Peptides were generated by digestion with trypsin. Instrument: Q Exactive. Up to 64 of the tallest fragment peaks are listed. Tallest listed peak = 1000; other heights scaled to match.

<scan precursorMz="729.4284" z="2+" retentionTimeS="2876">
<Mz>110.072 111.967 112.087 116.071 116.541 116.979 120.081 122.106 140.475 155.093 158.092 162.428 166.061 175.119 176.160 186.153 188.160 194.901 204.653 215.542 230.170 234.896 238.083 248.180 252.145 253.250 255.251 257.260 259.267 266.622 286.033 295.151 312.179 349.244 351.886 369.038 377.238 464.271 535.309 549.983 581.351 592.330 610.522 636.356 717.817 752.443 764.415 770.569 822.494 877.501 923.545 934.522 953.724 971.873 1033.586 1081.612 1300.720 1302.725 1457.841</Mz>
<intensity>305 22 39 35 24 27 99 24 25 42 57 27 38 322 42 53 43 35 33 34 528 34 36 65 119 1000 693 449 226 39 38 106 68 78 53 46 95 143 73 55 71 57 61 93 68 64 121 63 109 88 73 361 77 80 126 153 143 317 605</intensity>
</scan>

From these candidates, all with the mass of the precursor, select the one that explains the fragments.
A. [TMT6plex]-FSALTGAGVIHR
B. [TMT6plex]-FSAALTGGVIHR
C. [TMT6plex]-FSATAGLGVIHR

Candidate C, [TMT6plex]-FSATAGLGVIHR.

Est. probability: 99%
Identified fragments: 110.072 [immonium H], 112.087 [immonium R-NH3], 120.081 [immonium F], 158.092 [y1-NH3], 175.119 [y1], 230.170 [tag ion], 295.151 [y2-NH3], 312.179 [y2], 349.244 [a1], 377.238 [b1], 464.271 [b2], 535.309 [b3], 581.351 [y5], 636.356 [b4], 764.415 [b6], 822.494 [y8], 877.501 [b7], 923.545 [y9], 934.522 [b8], 1033.586 [b9], 1081.612 [y11], 1457.841 [precursor]